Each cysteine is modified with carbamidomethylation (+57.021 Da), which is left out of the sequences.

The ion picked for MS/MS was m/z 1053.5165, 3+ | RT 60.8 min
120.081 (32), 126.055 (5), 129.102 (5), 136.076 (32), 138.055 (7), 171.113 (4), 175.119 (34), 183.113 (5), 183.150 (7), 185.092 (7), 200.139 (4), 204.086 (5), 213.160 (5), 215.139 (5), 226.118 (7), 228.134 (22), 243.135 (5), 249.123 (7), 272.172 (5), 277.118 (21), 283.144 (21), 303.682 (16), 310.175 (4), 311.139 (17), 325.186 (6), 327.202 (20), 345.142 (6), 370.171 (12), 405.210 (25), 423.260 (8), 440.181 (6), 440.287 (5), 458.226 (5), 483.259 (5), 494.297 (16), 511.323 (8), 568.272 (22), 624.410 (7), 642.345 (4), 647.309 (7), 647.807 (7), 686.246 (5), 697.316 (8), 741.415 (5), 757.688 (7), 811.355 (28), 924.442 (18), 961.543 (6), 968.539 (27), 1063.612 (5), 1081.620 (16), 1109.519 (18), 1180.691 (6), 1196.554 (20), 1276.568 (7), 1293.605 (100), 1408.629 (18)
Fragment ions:
y1 +R: 175.119
y3 +TE: 405.210
y4 +Y: 568.272
y5 +E: 697.316
y6 +N: 811.355
y7 +L: 924.442
y9 +GQ: 1109.519
y10 +S: 1196.554
y11 +P: 1293.605
y11^2: 647.309
y12 +D: 1408.629
b2 +QV: 228.134
b3 +V: 327.202
b4 +I: 440.287
b5 +A: 511.323
b6 +L: 624.410
b10: 968.539
b11 +L: 1081.620
b12 +V: 1180.691
y11-NH3: 1276.568
b3-NH3: 310.175
b4-NH3: 423.260
b5-NH3: 494.297
b11-H2O: 1063.612
a2: 200.139
int PS: 185.092
int VI: 213.160
int LT: 215.139
int EL: 243.135
int FE-CO: 249.123
int FE: 277.118
int YF-CO: 283.144
int YF: 311.139
int TGGE: 345.142
int PSGQ: 370.171
int YFE: 440.181
int PSGQL: 483.259
F immonium: 120.081
Y immonium: 136.076
y11^2 13C: 647.807
Best hit: QVVIALTGGELVYFEMDPSGQLNEYTER (high)
Modifications: none
Monoisotopic mass: 3157.5278 Da
Bond coverage: 18 of 27
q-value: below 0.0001
Order taken from the database: Q1-V2, T7-E10, Y13-M16, G20-Q21, T26-E27

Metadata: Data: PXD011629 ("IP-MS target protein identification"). Sample conditions: material: SDS-PAGE gel band of immunoprecipitate; treatment: immunoprecipitation with monoclonal antibody; extract: antibody pull-down, in-gel digest. Digestion was done with trypsin. Fragmentation = HCD.